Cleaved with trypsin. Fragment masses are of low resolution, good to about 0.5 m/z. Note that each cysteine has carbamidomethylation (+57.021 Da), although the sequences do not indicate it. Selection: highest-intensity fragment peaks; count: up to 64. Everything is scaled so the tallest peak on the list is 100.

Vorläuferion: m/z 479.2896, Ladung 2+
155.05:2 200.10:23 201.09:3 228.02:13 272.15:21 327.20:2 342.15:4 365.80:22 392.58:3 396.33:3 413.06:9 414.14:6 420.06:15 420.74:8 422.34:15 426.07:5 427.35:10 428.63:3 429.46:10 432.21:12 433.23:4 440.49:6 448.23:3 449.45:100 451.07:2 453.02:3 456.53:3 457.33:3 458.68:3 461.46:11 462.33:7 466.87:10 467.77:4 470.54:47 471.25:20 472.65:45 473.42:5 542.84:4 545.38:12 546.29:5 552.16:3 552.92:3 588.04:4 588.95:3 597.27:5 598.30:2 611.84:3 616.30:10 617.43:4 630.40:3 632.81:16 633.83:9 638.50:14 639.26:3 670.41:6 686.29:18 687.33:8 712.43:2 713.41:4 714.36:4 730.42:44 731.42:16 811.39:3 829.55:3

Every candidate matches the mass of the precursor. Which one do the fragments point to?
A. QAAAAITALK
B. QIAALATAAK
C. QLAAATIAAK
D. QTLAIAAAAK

A, peptide QAAAAITALK. Matched b and y ions stand at 9 for A, 3 for B, 2 for C and 4 for D.

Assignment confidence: very strong, 99%
Fragment annotation:
precursor-H2O^2 470.54
b2 200.10
y4 432.21
y5 545.38
y6 616.30
b5 413.06
y5 13C 546.29
y4 13C 433.23
b4 342.15
y6 13C 617.43
y9 829.55